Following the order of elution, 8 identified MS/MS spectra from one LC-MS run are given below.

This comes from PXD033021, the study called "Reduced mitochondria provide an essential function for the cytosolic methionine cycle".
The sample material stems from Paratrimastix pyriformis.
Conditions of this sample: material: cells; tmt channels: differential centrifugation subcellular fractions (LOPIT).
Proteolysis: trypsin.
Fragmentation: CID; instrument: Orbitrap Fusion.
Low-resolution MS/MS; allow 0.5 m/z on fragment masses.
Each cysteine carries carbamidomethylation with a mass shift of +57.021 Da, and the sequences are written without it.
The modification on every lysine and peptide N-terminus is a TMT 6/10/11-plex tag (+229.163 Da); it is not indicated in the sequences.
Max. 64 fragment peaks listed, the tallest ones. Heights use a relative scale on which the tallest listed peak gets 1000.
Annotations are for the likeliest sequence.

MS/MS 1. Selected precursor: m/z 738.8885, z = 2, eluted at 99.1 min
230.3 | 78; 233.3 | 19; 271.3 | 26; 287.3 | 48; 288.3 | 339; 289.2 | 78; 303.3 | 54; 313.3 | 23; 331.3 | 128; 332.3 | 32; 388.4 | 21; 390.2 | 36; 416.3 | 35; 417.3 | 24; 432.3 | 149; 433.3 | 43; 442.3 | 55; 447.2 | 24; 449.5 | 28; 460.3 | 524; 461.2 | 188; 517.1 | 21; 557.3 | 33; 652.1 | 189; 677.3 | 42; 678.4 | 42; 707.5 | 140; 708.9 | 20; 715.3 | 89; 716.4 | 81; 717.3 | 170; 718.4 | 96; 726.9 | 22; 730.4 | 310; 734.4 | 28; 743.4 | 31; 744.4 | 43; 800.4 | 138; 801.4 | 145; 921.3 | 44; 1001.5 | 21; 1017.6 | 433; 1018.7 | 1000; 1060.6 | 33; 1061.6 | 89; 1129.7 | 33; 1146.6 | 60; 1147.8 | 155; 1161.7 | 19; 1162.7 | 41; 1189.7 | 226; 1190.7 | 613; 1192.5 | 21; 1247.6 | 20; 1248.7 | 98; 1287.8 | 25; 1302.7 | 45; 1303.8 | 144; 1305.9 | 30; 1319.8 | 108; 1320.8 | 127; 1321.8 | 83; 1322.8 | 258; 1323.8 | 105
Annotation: {"y2 +IR": 288.3, "y3 +E": 417.3, "y5 +PY": 677.3, "y6 +G": 734.4, "y8 +PW": 1017.6, "y9 +E": 1146.6, "b1 +T": 331.3, "b2 +E": 460.3, "b3 +P": 557.3, "b4 +W": 743.4, "b5 +G": 800.4, "b7 +PY": 1060.6, "b8 +E": 1189.7, "b9 +I": 1302.7, "y6-NH3": 717.3, "y9-NH3": 1129.7, "b2-H2O": 442.3, "a1": 303.3, "a2": 432.3, "a8": 1161.7, "p-H2O^2": 730.4, "b2 iso1": 461.2, "y6-NH3 iso1": 718.4}
Peptide call: TEPWGPYEIR - 99%
Error: +0.9 ppm
Precursor neutral mass: 1475.762 Da
Order not shown by the fragments: P6-Y7

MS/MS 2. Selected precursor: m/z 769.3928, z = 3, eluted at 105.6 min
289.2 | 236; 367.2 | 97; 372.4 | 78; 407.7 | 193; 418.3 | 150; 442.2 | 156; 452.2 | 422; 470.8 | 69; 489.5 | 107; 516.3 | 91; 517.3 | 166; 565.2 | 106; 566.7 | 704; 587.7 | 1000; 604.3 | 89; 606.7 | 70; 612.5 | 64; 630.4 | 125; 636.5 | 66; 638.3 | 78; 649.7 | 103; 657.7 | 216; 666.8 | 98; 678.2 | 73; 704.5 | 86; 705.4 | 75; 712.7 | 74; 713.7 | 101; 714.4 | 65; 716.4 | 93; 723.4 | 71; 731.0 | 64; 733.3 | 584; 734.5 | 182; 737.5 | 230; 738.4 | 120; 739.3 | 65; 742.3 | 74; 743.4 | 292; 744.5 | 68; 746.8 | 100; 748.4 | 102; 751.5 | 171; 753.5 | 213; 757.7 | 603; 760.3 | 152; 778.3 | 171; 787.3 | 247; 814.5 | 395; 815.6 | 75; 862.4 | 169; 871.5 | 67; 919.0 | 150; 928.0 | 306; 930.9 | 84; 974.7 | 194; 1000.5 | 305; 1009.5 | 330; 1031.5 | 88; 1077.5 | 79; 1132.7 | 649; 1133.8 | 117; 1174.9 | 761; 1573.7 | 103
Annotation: {"y3 +GGR": 289.2, "y4 +Y": 452.2, "y5 +L": 565.2, "y6 +A": 636.5, "y7 +P": 733.3, "y7^2": 367.2, "y8 +E": 862.4, "y10 +SQ": 1077.5, "y11 +P": 1174.9, "y11^2": 587.7, "y12^2 +T": 638.3, "y13^2 +G": 666.8, "y14^2 +C": 746.8, "b3 +EAS": 517.3, "b4 +L": 630.4, "b5 +L": 743.4, "b5^2": 372.4, "b6 +A": 814.5, "b6^2": 407.7, "b8 +CG": 1031.5, "b8^2": 516.3, "b9 +T": 1132.7, "b9^2": 566.7, "b13": 1573.7, "b13^2": 787.3, "b15^2 +PA": 871.5, "b16^2 +L": 928.0, "b17^2 +Y": 1009.5, "y7-NH3": 716.4, "b4-H2O": 612.5, "b13-H2O^2": 778.3, "b16-H2O^2": 919.0, "b17-H2O^2": 1000.5, "y19^2 or b7": 974.7, "y7 iso1": 734.5, "b5 iso1": 744.5, "b6 iso1": 815.6, "b9 iso1": 1133.8}
Peptide call: EASLLACGTPSQEPALYGGR - 99%
Error: -0.4 ppm
Precursor neutral mass: 2305.157 Da
Order not shown by the fragments: E1-S3, S11-Q12, G18-R20

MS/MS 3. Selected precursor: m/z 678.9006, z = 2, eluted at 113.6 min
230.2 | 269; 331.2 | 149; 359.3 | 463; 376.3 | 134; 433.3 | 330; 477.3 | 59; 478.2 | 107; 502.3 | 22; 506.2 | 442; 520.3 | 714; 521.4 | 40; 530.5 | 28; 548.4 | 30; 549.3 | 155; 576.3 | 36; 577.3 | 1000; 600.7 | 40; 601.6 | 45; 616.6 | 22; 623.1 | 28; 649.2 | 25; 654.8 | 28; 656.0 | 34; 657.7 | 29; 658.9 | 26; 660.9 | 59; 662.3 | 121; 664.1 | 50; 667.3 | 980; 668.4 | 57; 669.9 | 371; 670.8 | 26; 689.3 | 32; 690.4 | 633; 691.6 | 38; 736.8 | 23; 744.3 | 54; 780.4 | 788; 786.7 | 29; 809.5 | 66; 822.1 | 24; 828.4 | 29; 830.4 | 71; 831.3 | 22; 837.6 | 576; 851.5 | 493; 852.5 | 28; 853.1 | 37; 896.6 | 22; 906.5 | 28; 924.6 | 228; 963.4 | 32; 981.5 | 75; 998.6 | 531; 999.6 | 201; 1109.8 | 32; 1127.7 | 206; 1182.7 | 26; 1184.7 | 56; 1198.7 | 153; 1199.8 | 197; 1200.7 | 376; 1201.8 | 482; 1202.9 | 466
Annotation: {"y1 +K": 376.3, "y2 +G": 433.3, "y3 +S": 520.3, "y4 +F": 667.3, "y5 +L": 780.4, "y6 +A": 851.5, "y7 +F": 998.6, "b1 +E": 359.3, "b2 +F": 506.2, "b3 +A": 577.3, "b4 +L": 690.4, "b5 +F": 837.6, "b6 +S": 924.6, "y3-H2O": 502.3, "b6-H2O": 906.5, "b7-H2O": 963.4, "a1": 331.2, "a2": 478.2, "a3": 549.3, "a4": 662.3, "a5": 809.5, "a6": 896.6, "p-H2O^2": 669.9, "y3 iso1": 521.4, "y4 iso1": 668.4, "y6 iso1": 852.5, "y7 iso1": 999.6}
Peptide call: EFALFSGK - 99%
Error: +0.9 ppm
Precursor neutral mass: 1355.787 Da
Order not shown by the fragments: none

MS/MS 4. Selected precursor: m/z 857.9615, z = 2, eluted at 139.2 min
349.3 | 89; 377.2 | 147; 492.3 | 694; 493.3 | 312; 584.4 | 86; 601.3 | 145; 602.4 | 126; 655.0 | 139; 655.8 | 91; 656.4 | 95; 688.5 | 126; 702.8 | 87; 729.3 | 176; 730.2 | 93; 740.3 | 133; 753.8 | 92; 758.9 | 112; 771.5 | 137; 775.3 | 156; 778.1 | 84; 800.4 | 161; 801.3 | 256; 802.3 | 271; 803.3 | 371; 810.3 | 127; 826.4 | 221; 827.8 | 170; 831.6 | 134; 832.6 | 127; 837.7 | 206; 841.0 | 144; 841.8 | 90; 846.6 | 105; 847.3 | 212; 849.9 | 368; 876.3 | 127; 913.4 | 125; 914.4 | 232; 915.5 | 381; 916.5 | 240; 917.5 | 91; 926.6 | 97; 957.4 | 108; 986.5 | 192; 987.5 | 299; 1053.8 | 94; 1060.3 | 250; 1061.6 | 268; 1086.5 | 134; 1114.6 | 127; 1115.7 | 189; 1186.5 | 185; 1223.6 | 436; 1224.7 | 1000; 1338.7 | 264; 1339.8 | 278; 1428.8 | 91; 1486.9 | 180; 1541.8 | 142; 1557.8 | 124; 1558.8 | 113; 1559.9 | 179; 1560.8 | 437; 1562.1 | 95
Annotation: {"y5": 601.3, "y6 +Q": 729.3, "y7 +A": 800.4, "y8 +L": 913.4, "y10 +YF": 1223.6, "y11 +D": 1338.7, "b1 +F": 377.2, "b2 +D": 492.3, "b4 +YF": 802.3, "b5 +L": 915.5, "b6 +A": 986.5, "b7 +Q": 1114.6, "a1": 349.3, "p-NH3^2": 849.9, "b2 iso1": 493.3, "y6 iso1": 730.2, "b5 iso1": 916.5, "y11 iso1": 1339.8}
Peptide call: FDYFLAQAQNLR - 99%
Error: +2.5 ppm
Precursor neutral mass: 1713.908 Da
Order not shown by the fragments: Y3-F4, A8-R12

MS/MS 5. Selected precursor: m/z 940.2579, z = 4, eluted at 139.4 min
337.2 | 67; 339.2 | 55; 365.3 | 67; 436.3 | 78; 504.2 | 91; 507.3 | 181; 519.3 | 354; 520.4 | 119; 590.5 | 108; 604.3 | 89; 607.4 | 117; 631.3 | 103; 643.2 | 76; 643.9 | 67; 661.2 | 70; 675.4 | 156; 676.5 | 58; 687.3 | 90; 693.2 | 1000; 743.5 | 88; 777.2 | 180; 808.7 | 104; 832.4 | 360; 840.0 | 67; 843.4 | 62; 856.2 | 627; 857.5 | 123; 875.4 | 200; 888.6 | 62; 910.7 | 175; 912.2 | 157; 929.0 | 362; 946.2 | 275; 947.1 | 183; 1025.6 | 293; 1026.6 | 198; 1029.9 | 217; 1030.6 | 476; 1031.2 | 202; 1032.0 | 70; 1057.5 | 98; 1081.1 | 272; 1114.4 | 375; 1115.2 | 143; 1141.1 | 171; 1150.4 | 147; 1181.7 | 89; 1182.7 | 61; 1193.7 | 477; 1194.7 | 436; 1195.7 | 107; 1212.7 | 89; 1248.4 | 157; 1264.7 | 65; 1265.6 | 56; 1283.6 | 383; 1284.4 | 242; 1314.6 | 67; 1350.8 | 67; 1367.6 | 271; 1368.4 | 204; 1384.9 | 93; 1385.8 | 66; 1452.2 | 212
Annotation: {"y4": 519.3, "y5 +A": 590.5, "y6 +A": 661.2, "y8 +PV": 857.5, "y10 +PA": 1025.6, "y12 +PA": 1193.7, "y13 +A": 1264.7, "b11": 1384.9, "b11^2": 693.2, "b13^2 +PA": 777.2, "b15^2 +PV": 875.4, "b16^2 +A": 910.7, "b17^2 +A": 946.2, "b19^2 +PA": 1029.9, "b21^2 +PA": 1114.4, "b25^2": 1283.6, "y7-NH3": 743.5, "a3": 507.3, "b27^2 or b11-NH3": 1367.6, "y4 iso1": 520.4, "y10 iso1": 1026.6, "y12 iso1": 1194.7, "y13 iso1": 1265.6, "b11 iso1": 1385.8}
Peptide call: FASHPNPAYAVPAPVAAPAPAPVAAPAPAPVAAPQQF - 90%
Error: +1.1 ppm
Precursor neutral mass: 3757.002 Da
Order not shown by the fragments: F1-V11, P12-A13, P14-V15, P18-A19, P20-A21, P22-A24, P26-A27, P28-A29, P30-V31, P34-F37

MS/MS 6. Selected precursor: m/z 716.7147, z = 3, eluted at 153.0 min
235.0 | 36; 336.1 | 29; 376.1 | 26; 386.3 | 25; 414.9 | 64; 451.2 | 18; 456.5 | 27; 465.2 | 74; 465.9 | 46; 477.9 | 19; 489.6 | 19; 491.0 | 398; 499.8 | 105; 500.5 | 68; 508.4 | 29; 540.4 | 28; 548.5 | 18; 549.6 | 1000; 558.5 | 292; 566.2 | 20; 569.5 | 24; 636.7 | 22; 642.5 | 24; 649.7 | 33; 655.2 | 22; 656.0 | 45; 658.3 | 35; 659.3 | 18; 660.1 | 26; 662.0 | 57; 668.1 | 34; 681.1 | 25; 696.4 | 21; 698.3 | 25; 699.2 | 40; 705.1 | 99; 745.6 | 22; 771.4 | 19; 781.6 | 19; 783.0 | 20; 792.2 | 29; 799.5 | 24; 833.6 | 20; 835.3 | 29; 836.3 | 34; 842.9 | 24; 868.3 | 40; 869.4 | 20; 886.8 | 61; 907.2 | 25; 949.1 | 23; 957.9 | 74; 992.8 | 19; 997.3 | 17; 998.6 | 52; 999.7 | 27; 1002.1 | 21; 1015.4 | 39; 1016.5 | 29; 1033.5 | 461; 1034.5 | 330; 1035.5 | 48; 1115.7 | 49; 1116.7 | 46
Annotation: {"y2 +SE": 235.0, "y3 +T": 336.1, "y4 +E": 465.2, "y5 +T": 566.2, "y8 +PTA": 835.3, "y10 +PT": 1033.5, "b4": 658.3, "b9": 1115.7, "b9^2": 558.5, "y10-H2O": 1015.4, "b8-H2O": 998.6, "b8-H2O^2": 499.8, "b9-H2O^2": 549.6, "b4 iso1": 659.3, "b8-H2O iso1": 999.7, "y10-H2O iso1": 1016.5, "y10 iso1": 1034.5}
Peptide call: IPAFLGTSVPTPTATETSE - 90%
Error: +1.0 ppm
Precursor neutral mass: 2147.122 Da
Order not shown by the fragments: I1-F4, L5-V9, P10-T11, P12-A14, S18-E19

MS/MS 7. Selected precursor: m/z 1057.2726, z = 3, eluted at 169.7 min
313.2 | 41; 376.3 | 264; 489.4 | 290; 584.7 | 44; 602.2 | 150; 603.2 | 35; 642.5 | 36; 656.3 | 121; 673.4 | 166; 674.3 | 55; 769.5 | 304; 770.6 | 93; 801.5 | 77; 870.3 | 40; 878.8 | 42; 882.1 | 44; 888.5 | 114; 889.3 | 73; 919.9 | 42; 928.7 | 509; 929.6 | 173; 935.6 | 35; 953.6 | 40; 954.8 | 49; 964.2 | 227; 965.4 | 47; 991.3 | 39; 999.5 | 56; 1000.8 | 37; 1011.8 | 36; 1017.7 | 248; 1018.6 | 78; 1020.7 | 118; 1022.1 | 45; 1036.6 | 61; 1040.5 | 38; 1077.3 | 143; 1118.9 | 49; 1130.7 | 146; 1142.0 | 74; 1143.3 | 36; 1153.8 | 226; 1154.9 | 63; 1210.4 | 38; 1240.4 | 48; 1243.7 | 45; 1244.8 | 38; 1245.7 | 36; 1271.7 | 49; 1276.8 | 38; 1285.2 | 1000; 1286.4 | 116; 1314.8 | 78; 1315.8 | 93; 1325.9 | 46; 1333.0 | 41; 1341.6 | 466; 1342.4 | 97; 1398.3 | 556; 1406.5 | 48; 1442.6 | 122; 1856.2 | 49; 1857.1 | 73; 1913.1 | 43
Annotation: {"y1 +K": 376.3, "y2 +L": 489.4, "y3 +L": 602.2, "y4 +A": 673.4, "y5 +Q": 801.5, "y6 +S": 888.5, "y7 +E": 1017.7, "y8 +I": 1130.7, "y9 +L": 1243.7, "y10 +A": 1314.8, "b4": 656.3, "b5 +L": 769.5, "b7 +PS": 953.6, "b9 +TV": 1153.8, "b11 +GD": 1325.9, "b16": 1856.2, "b16^2": 928.7, "b17^2 +A": 964.2, "b18^2 +L": 1020.7, "b19^2 +I": 1077.3, "b24^2": 1341.6, "y7-H2O": 999.5, "b7-H2O": 935.6, "b8-H2O": 1036.6, "b22-H2O^2": 1240.4, "y3 iso1": 603.2, "y4 iso1": 674.3, "b5 iso1": 770.6, "y7 iso1": 1018.6, "b9 iso1": 1154.9, "y9 iso1": 1244.8}
Peptide call: IALELPSTVGDTSENVALIESQALLK - 99%
Error: +1.9 ppm
Precursor neutral mass: 3168.796 Da
Order not shown by the fragments: I1-E4, P6-S7, T8-V9, G10-D11, T12-V16

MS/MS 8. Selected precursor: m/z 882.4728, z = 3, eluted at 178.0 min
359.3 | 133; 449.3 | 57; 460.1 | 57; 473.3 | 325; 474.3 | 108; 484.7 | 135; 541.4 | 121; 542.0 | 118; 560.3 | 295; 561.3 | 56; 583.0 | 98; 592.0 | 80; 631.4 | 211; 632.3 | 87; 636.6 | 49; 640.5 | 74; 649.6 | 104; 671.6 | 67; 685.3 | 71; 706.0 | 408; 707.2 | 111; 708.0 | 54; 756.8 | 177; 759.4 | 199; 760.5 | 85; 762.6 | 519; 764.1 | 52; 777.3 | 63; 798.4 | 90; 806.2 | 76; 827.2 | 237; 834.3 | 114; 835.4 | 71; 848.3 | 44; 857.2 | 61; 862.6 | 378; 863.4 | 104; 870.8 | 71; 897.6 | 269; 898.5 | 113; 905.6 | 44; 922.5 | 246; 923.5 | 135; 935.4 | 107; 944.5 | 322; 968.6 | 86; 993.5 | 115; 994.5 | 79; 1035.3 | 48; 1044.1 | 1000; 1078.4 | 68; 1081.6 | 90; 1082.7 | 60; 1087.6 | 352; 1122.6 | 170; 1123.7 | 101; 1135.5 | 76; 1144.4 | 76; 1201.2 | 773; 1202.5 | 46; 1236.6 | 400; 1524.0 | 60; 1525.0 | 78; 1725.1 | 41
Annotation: {"y3 +IAR": 359.3, "y4 +N": 473.3, "y5 +S": 560.3, "y6 +A": 631.4, "y7 +Q": 759.4, "y8 +Y": 922.5, "y9 +A": 993.5, "y10 +E": 1122.6, "b2 +DD": 460.1, "b4 +PQ": 685.3, "b5 +I": 798.4, "b6 +V": 897.6, "b6^2": 449.3, "b7 +A": 968.6, "b7^2": 484.7, "b8 +L": 1081.6, "b8^2": 541.4, "b9^2 +T": 592.0, "b10^2 +D": 649.6, "b11^2 +L": 706.0, "b12 +I": 1524.0, "b12^2": 762.6, "b13^2 +E": 827.2, "b14^2 +A": 862.6, "b15^2 +Y": 944.5, "b21^2": 1236.6, "y4 iso1": 474.3, "y5 iso1": 561.3, "y6 iso1": 632.3, "y7 iso1": 760.5, "b6 iso1": 898.5, "y8 iso1": 923.5, "y9 iso1": 994.5, "b8 iso1": 1082.7, "y10 iso1": 1123.7}
Peptide call: DDPQIVALTDLIEAYQASNIAR - 99%
Error: +2.1 ppm
Precursor neutral mass: 2644.397 Da
Order not shown by the fragments: D1-D2, P3-Q4, I20-A21